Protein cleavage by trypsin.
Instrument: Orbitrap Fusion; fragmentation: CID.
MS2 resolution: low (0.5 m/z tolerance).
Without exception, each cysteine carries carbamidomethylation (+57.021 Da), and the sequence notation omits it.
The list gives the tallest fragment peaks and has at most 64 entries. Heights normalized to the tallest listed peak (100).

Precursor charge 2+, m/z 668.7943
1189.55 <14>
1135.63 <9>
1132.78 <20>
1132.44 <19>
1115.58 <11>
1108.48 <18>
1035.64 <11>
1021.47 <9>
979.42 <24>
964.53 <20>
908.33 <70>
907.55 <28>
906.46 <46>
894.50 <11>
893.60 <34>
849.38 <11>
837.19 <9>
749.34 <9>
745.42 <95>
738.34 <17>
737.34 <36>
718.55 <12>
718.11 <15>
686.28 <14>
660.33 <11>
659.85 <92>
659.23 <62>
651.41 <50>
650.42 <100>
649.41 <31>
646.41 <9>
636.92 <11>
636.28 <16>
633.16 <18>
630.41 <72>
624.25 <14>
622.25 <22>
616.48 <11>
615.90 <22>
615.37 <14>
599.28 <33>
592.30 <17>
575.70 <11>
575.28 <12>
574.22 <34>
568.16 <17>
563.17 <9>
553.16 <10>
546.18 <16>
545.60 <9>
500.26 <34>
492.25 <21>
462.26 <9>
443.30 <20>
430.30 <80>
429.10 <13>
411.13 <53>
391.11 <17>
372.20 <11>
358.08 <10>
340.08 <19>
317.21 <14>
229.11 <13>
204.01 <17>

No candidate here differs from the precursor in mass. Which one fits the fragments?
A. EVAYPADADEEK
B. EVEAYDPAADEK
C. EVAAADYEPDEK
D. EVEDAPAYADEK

B. The number of matched b and y ions is 2 for A, 11 for B, 4 for C and 6 for D.

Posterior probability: 0.99
Fragment ions:
229.11	b2
340.08	b3-H2O
358.08	b3
391.11	y3
411.13	b4-H2O
429.10	b4
462.26	y4
574.22	b5-H2O
575.28	b5-H2O isotope
592.30	b5
630.41	y6
659.85	precursor-H2O 2+
745.42	y7
908.33	y8
979.42	y9
1108.48	y10
1189.55	y11-H2O